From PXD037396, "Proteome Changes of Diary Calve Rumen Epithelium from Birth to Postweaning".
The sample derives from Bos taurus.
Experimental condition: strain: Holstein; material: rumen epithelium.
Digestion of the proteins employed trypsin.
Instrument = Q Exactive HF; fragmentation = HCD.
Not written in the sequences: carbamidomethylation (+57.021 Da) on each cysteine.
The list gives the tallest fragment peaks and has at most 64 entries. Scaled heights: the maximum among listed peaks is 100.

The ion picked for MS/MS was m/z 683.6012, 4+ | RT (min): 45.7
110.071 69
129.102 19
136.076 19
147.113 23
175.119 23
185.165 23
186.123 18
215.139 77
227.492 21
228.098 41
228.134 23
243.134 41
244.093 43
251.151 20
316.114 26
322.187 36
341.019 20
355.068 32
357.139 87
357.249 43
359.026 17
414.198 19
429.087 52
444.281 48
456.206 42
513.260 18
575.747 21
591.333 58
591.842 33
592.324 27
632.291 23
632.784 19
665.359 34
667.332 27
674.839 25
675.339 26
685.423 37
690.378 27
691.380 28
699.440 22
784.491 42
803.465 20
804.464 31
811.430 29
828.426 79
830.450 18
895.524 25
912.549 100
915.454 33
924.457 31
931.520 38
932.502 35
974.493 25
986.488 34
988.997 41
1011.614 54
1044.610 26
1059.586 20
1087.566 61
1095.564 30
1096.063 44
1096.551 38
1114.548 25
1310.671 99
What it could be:
#1 IEDAINVLQCHKPVQASYFETLR	highly likely, 90%
Mods: only the fixed ones; Monoisotopic mass: 2730.3799 Da; Precursor error: -1.6 ppm; Intensity explained: 33%; Bonds covered: 10 of 22; Protein match: Diphosphoinositol polyphosphate phosphohydrolase 1 (NUDT3, A2VE79); Position in protein: 122-144; Neutral mass: 2730.376 Da
Peak annotations:
y1 175.119
y5 665.359
y6 828.426
y7 915.454
y8 986.488
y9 1114.548
y11 1310.671
y16++ 988.997
y18++ 1095.564
b2 243.134
y3-H2O++ 186.123
y9-H2O 1096.551
a2 215.139
EDA internal 316.114
DAIN internal 414.198
immonium H 110.071
immonium Y 136.076
y18++ M+1 1096.063